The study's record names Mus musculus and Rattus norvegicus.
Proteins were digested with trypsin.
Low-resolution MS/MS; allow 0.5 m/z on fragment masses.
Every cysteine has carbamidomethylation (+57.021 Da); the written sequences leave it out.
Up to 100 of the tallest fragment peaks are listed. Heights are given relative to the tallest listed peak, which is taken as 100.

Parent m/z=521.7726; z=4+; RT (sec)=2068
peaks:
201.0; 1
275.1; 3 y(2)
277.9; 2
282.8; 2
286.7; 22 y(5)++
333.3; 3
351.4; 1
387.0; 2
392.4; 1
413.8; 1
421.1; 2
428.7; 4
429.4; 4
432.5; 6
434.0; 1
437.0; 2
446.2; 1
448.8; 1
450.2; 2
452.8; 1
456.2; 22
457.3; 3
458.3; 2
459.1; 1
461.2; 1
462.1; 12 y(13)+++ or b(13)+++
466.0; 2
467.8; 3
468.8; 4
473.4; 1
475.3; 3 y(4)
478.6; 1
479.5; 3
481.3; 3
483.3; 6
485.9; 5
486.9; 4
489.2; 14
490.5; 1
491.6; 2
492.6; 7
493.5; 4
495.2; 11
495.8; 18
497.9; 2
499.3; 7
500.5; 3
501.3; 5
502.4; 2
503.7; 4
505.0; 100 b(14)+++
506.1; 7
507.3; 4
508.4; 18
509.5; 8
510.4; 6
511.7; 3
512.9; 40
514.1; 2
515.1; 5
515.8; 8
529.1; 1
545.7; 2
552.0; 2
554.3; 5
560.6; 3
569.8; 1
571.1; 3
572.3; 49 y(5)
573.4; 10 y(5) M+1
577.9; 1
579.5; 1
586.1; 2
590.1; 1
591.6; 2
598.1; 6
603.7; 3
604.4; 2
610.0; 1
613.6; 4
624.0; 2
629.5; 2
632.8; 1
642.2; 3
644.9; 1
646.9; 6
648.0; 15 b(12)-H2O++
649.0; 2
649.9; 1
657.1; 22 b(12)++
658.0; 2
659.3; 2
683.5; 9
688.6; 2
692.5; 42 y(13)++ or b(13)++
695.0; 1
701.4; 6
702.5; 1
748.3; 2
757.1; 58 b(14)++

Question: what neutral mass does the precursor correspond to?
2083.061 Da [(m/z − 1.00728) × 4].

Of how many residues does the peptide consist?
It has 19 residues.

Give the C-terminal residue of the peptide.
Lysine, written K.

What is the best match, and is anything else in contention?
SQNKENLRPASSAEPTVQK - 99%

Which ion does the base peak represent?
The m/z 505.0 peak is b(14)+++, meaning the first 14 residues (SQNKENLRPASSAE), charge 3+.

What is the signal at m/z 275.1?
The m/z 275.1 peak is y(2), meaning the last 2 residues (QK), charge 1+.

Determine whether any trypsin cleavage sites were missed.
Yes: after K4 (1 in all).